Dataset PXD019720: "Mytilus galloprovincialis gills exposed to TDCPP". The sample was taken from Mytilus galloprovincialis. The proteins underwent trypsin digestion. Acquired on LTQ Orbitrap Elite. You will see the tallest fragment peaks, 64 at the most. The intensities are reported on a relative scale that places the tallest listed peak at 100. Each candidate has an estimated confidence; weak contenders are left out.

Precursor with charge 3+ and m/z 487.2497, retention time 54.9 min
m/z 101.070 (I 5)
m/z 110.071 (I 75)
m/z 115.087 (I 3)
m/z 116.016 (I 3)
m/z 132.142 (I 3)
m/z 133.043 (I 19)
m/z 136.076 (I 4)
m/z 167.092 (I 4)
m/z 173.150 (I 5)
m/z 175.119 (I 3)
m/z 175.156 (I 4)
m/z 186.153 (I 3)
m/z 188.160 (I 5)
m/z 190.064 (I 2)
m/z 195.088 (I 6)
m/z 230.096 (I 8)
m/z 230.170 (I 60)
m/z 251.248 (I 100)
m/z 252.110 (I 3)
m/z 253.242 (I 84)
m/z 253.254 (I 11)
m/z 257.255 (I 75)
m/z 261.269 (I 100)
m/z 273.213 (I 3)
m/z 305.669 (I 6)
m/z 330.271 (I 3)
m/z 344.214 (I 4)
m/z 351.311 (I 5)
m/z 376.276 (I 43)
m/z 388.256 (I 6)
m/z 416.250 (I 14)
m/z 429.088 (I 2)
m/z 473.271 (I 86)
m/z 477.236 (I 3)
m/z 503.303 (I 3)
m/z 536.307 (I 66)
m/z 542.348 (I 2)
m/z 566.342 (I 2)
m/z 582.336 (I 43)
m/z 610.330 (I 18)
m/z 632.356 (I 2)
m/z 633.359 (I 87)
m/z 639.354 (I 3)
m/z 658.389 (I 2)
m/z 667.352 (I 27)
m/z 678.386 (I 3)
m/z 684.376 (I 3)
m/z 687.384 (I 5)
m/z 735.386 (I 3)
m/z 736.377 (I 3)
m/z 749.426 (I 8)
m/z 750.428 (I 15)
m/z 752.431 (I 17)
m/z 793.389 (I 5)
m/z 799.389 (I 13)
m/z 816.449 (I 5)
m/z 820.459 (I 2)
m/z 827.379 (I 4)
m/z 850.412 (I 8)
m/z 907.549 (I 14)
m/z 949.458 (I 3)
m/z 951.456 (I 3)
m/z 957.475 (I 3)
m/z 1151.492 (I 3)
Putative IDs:
  (+229.16)-WGHGC(+57.02)PC(+57.02)K(+229.16), near certain
Modifications: a TMT 6/10/11-plex tag on the N-terminus, carbamidomethylation on C5, carbamidomethylation on C7 and a TMT 6/10/11-plex tag on K8; Formula: C58[13C]8H100N16[15N]2O15S2; Precursor error: +0.5 ppm; Bond coverage: 7 of 7; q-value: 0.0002; Precursor neutral mass: 1458.727 Da; Order taken from the database: none
Explained peaks:
110.071	imm(H)
133.043	imm(C(cam))
167.092	internal GH-28
195.088	internal GH
230.170	whole tag
252.110	internal GHG
305.669	b3^2
376.276	y1
388.256	a1
416.250	b1
473.271	b2
536.307	y2
582.336	a3
610.330	b3
633.359	y3
639.354	a4
667.352	b4
793.389	y4
799.389	a5
827.379	b5
850.412	y5